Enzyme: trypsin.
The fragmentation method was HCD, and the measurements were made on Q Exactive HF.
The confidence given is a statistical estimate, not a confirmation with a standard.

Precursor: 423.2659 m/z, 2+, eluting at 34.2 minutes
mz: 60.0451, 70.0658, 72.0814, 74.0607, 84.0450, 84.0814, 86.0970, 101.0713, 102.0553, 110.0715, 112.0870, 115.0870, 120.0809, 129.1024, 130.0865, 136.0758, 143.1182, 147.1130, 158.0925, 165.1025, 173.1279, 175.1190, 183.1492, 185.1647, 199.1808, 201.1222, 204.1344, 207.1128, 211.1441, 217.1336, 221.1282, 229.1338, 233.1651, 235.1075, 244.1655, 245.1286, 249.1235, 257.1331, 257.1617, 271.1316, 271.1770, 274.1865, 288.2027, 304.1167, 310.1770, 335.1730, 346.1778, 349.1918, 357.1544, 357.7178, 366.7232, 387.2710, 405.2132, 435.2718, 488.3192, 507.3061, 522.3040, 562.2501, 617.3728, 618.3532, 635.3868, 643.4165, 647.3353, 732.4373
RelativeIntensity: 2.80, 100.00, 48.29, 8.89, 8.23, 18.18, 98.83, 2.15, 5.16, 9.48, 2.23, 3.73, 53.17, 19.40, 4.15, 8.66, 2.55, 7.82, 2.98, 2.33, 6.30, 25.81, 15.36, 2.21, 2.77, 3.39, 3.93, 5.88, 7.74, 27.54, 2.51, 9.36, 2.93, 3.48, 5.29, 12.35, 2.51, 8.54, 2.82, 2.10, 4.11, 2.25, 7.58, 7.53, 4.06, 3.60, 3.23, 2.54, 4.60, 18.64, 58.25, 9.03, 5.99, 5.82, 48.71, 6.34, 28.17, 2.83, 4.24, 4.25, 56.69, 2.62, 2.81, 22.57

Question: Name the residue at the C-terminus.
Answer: Residue: arginine (R).

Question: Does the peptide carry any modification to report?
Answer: Nope.

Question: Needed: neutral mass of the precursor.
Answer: 844.517 Da, where the mass equals 2 times (m/z − 1.00728).

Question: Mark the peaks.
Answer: y_1 at 175.1190, y_2 at 274.1865, y_3 at 387.2710, y_4 at 488.3192, y_5 at 635.3868, y_6 at 732.4373, y_6(2+) at 366.7232, b_2 at 211.1441, y_1-NH3 at 158.0925, y_2-NH3 at 257.1617, y_5-H2O at 617.3728, y_6-H2O(2+) at 357.7178, a_2 at 183.1492, internal-PF-CO at 217.1336, internal-FT-CO at 221.1282, internal-PF at 245.1286, internal-FT at 249.1235, internal-PFT at 346.1778, imm. P at 70.0658, imm. V at 72.0814, imm. T at 74.0607, imm. L/I at 86.0970, imm. R-NH3 at 112.0870, imm. F at 120.0809

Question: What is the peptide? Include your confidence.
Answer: {"LPFTIVR": "99%"}

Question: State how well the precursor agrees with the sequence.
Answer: With a calculated m/z of 423.2658, the error comes to +0.2 ppm.

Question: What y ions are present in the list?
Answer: y1, y2, y3, y4, y5 and y6.